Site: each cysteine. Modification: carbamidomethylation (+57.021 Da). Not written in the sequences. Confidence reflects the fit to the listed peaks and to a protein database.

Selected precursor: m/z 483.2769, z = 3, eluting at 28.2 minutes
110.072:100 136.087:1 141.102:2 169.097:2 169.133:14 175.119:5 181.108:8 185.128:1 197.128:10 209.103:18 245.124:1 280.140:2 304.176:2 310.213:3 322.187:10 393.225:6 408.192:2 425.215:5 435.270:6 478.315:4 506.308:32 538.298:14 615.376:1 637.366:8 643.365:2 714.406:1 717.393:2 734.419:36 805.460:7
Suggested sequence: HAILAHAPVLYSR
Confidence in the match: 99%
Chemical formula: C67H106N20O16 | Calculated monoisotopic mass: 1446.8096 Da | Mass error: -0.5 ppm | Intensity explained: 100% | Backbone bonds with an ion: 10 of 12 | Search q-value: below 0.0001 | Residues whose order the peaks leave open: H1-A2, Y11-S12
Peak annotations:
110.072 100 immonium H
136.087 1 ?
141.102 2 internal AP-CO
169.097 2 internal AP
169.133 14 internal PV-CO
175.119 5 y1
181.108 8 a2
185.128 1 internal AI
197.128 10 internal PV
209.103 18 b2
245.124 1 y2-NH3
280.140 2 internal AHA
304.176 2 b3-H2O
310.213 3 internal PVL
322.187 10 b3
393.225 6 internal LAHA
408.192 2 y3-NH3
425.215 5 y3
435.270 6 b4
478.315 4 a5
506.308 32 b5
538.298 14 y4
615.376 1 a6
637.366 8 y5
643.365 2 b6
714.406 1 b7
717.393 2 y6-NH3
734.419 36 y6
805.460 7 y7

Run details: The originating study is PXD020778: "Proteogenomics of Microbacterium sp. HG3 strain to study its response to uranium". Species sampled: Microbacterium sp. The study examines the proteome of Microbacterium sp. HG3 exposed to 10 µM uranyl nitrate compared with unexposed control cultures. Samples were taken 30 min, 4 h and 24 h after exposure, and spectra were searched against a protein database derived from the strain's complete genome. Conditions of this sample: strain: HG3. Proteolysis: trypsin. Mass spectrometer: Q Exactive HF.